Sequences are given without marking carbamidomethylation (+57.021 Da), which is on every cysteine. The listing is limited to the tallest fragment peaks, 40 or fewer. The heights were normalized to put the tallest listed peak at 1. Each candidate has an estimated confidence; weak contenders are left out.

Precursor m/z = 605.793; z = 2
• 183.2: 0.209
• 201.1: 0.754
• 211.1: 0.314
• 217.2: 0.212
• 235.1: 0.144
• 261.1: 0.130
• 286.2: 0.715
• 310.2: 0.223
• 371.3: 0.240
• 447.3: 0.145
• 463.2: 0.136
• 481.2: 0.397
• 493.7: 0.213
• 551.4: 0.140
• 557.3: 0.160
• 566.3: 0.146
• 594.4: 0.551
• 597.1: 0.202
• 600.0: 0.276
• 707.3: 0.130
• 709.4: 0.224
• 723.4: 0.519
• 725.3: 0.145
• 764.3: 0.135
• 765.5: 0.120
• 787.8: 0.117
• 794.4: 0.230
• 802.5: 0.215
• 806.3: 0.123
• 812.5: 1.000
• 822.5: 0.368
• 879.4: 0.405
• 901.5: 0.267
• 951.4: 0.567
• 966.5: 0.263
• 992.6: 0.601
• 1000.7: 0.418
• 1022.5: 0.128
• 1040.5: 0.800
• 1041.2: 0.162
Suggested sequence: AVDIPHMDIEA
How sure: 0.99
Mods: none; Chemical formula: C52H83N13O18S; Calculated mass: 1209.5700 Da; From protein: Large ribosomal subunit protein uL1 (Rpl10a, P53026); Protein positions: 79-89; Taxon: Mus musculus; Observed mass: 1209.571 Da; Residues the ladder does not order: A1-V2, P5-M7, E10-A11
Peak annotations: y2-H2O 201.1, b3 286.2, a4 371.3, y4 447.3, y8^2 463.2, precursor-H2O^2 597.1, b7 764.3, y7-H2O 794.4, y7 812.5, b8 879.4, b9 992.6, y9-H2O 1022.5, y9 1040.5

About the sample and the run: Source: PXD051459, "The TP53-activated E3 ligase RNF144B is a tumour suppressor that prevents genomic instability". The sample material stems from Mus musculus. Experimental condition: material: oncogene-expressing (E1A, HRas G12V) mouse embryonic fibroblasts; genotype: control shRNA (Renilla); medium: DMEM with 10% FBS. Cleaved with trypsin. The fragmentation method was HCD, and the measurements were made on Orbitrap Eclipse. Expect fragment mass errors of up to 0.5 m/z.